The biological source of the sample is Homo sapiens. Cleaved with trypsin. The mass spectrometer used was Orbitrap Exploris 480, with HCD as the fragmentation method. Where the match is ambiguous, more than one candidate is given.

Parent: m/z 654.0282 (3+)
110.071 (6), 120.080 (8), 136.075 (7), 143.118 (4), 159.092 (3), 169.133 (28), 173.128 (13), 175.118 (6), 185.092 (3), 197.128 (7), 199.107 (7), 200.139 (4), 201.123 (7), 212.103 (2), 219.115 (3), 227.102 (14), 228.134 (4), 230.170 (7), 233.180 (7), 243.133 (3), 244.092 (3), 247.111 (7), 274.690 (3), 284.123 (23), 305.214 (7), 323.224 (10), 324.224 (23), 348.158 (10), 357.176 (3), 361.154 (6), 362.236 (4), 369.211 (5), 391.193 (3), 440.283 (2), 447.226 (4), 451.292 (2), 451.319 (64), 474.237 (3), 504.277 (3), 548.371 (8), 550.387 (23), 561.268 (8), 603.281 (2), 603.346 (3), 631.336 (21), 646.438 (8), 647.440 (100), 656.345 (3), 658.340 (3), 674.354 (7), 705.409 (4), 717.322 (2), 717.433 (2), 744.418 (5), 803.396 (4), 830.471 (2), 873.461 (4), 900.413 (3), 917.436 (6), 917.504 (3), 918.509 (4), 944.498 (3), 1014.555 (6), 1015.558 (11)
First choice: TVM[Oxidation]VNIENPEGIPVK[TMTpro]
Assignment confidence: confident
Close rivals: none
Modifications: oxidation on M3 and a TMTpro tag on K15
Elemental formula: C80[13C]7H147N19[15N]2O27S
Calculated mass: 1959.0672 Da
Intensity explained: 70%
Bond coverage: 10 of 14
Protein match: Complement C3 (C3, P01024)
Protein positions: 162-176
Observed mass: 1959.063 Da
Residues whose order the peaks leave open: T1-V2, P9-I12
Interpreted peaks: 169.133 (internal PV-CO); 173.128 (a2+); 197.128 (internal PV); 199.107 (internal PE-CO); 200.139 (internal NI-CO); 201.123 (b2+); 212.103 (internal NP); 219.115 (internal VM[Oxidation]-CO); 227.102 (internal PE); 228.134 (internal NI); 243.133 (internal IE); 244.092 (internal EN); 247.111 (internal VM[Oxidation]); 284.123 (internal PEG); 305.214 (tag ion); 324.224 (y3++); 348.158 (b3+); 357.176 (internal NIE); 361.154 (internal M[Oxidation]VN); 447.226 (b4+); 451.319 (y1+); 474.237 (internal M[Oxidation]VNI); 550.387 (y2+); 561.268 (b5+); 647.440 (y3+); 656.345 (b6-H2O+); 674.354 (b6+); 803.396 (b7+); 900.413 (b8-NH3+); 917.436 (b8+)